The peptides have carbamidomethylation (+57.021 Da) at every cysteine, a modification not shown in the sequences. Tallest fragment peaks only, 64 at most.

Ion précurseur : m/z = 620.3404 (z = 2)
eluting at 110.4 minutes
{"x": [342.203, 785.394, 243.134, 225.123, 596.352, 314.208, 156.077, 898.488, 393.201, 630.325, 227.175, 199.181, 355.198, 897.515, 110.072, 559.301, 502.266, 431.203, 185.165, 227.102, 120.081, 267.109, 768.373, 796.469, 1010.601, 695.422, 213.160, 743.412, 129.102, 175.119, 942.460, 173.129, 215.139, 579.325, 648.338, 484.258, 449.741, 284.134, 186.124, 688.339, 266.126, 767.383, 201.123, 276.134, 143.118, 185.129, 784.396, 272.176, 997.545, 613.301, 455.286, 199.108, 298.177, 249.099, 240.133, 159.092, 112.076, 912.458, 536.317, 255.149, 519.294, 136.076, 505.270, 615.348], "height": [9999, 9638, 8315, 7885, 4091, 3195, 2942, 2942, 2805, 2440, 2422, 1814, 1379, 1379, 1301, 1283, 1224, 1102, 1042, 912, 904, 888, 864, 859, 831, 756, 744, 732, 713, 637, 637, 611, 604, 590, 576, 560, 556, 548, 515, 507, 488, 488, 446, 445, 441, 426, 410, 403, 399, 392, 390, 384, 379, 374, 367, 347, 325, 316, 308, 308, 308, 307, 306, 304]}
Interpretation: (ac)-SLVIPEKFQH 99%
Mods: acetylation on the N-terminus
Elemental formula: C58H90N14O16
Calculated mass: 1238.6659 Da
Precursor neutral mass: 1238.666 Da
Fragment assignments: immonium H 110.072; immonium F 120.081; y1 156.077; internal-LV-CO 185.165; internal-PE-CO 199.108; internal-LV 213.160; a2 215.139; b2-H2O 225.123; internal-PE 227.102; b2 243.134; y2-H2O 266.126; y2-NH3 267.109; internal-FQ 276.134; y2 284.134; a3 314.208; b3 342.203; internal-PEK 355.198; y6²⁺ 393.201; y3 431.203; y7²⁺ 449.741; b4 455.286; internal-PEKF 502.266; y4 559.301; internal-PEKFQ 630.325; y5 688.339; y6-H2O 767.383; y6-NH3 768.373; y6 785.394; y8 997.545

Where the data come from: The sample material stems from Homo sapiens. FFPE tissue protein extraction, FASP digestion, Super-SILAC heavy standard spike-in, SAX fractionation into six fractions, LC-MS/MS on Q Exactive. Sample details: material: prostate tissue, formalin-fixed paraffin-embedded; method: Super-SILAC spike-in standard, SAX fractionation, Q Exactive; extract: whole cell protein extract, FASP digest. Fragmentation was done with HCD.